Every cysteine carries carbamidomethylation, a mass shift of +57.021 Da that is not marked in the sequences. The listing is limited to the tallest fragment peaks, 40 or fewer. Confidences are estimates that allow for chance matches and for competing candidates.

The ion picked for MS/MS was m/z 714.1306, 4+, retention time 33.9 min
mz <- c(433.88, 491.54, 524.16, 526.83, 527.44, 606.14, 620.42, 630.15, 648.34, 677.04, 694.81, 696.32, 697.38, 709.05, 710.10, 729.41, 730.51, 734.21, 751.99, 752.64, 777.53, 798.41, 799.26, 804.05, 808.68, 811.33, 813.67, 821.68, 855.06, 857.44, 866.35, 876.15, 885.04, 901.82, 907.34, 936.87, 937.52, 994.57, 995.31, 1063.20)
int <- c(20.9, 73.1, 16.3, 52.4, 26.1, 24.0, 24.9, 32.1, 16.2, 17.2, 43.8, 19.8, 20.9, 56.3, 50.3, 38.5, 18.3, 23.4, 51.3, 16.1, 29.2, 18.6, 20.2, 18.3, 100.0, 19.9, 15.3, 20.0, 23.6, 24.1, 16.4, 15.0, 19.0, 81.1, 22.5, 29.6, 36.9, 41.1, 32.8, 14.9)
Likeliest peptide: SRTLTAVHDAWLDELVYPAEVVGRR, probability 99%
Elemental formula: C127H201N37O38 | Error: -0.0 ppm | Matched intensity: 60% | Cleavages seen: 9 of 24 | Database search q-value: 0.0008
Peaks accounted for: 808.68 = y14++, 901.82 = y15++, 491.54 = b9++, 709.05 = y18+++, 526.83 = b10++, 751.99 = y13++, 694.81 = y12++, 994.57 = y17++, 729.41 = b7, 630.15 = y11++ or b6, 936.87 = y16++, 855.06 = b15++, 734.21 = b13++, 433.88 = b8++, 697.38 = y6-H2O, 798.41 = b14++, 730.51 = b7 isotope, 1063.20 = y18++

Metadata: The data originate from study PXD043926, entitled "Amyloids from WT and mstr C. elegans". The biological source of the sample is Caenorhabditis elegans. The sample: strain: N2; genotype: wild type; material: whole worms; time: young adult; extract: amyloid enrichment (water-recovered, NaCl-precipitated insoluble fraction). Digest: trypsin. Fragmentation was carried out by HCD, with Orbitrap Fusion Lumos as the instrument. Fragment masses are of low resolution, good to about 0.5 m/z.